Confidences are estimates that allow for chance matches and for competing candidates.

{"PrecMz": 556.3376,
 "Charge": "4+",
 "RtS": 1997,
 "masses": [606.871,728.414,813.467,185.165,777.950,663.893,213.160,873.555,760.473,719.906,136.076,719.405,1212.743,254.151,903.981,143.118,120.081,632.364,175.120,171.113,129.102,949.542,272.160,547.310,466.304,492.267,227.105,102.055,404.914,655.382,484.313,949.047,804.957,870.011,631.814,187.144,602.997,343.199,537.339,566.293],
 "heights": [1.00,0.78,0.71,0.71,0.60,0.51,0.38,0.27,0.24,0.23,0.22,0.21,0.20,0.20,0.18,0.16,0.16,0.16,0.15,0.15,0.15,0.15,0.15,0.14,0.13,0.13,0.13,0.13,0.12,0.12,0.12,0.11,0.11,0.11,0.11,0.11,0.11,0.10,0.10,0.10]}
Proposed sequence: VIIGTIAVENPEIIKELSKR
ID confidence: 0.99
Close rivals: none
PTMs: none | Molecular formula: C100H176N26O30 | Monoisotopic mass: 2221.3046 Da | Mass error: +7.5 ppm | Matched intensity: 83% | Bonds covered: 11 of 19 | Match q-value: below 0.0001 | Species: Methanococcus maripaludis
Peak assignments: 175.120 [y1] | 760.473 [y6] | 873.555 [y7] | 1212.743 [y10] | 606.871 [y10²⁺] | 404.914 [y10³⁺] | 663.893 [y11²⁺] | 728.414 [y12²⁺] | 777.950 [y13²⁺] | 813.467 [y14²⁺] | 870.011 [y15²⁺] | 949.047 [y17²⁺] | 213.160 [b2] | 484.313 [b5] | 655.382 [y11-NH3²⁺] | 719.405 [y12-H2O²⁺] | 719.906 [y12-NH3²⁺] | 804.957 [y14-NH3²⁺] | 466.304 [b5-H2O] | 185.165 [a2] | 143.118 [internal IG-CO] | 171.113 [internal IG] | 227.105 [internal PE] | 254.151 [internal IGT-H2O] | 272.160 [internal IGT] | 343.199 [internal GTIA] | 102.055 [imm(E)] | 949.542 [y17²⁺ 13C]

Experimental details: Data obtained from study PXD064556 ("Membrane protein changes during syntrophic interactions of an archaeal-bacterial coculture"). The study's record names Nitratidesulfovibrio vulgaris str. Hildenborough and Methanococcus maripaludis S2. The sample: treatment: monoculture; material: whole cells; medium: CCMA medium, anaerobic, 37 °C; time: stationary phase. The protease used was trypsin. Spectra from Orbitrap Exploris 480, fragmentation method HCD.